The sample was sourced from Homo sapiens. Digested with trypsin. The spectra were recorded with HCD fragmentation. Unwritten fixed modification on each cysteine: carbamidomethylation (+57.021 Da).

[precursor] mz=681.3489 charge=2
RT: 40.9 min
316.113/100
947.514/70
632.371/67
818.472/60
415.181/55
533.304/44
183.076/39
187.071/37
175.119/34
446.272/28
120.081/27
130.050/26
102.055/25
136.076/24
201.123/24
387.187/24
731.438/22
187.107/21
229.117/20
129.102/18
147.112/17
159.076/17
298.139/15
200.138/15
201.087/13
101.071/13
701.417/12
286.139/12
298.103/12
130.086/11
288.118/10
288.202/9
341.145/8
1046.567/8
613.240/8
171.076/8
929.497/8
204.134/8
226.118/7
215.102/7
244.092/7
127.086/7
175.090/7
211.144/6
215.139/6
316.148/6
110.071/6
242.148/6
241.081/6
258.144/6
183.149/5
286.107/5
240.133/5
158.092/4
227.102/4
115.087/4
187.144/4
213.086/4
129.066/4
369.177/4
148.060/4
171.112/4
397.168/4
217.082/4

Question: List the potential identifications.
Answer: [Acetyl]-SADVESVVSGTLR, very strong

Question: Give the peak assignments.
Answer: a1 = 102.055; b1 = 130.050; y1-NH3 = 158.092; internal GT = 159.076; y1 = 175.119; b2-H2O = 183.076; internal AD = 187.071; internal SV = 187.107; internal TL-CO = 187.144; b2 = 201.087; internal VE-CO = 201.123; internal DV = 215.102; internal TL = 215.139; internal ES = 217.082; internal VE = 229.117; internal ADV = 286.139; a3 = 288.118; y2 = 288.202; b3-H2O = 298.103; internal VES-H2O = 298.139; b3 = 316.113; internal VES = 316.148; a4 = 387.187; b4-H2O = 397.168; b4 = 415.181; y4 = 446.272; y5 = 533.304; b6-H2O = 613.240; y6 = 632.371; y7 = 731.438; y8 = 818.472; y9-H2O = 929.497; y9 = 947.514

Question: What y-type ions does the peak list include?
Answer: y1, y2, y4, y5, y6, y7, y8 and y9.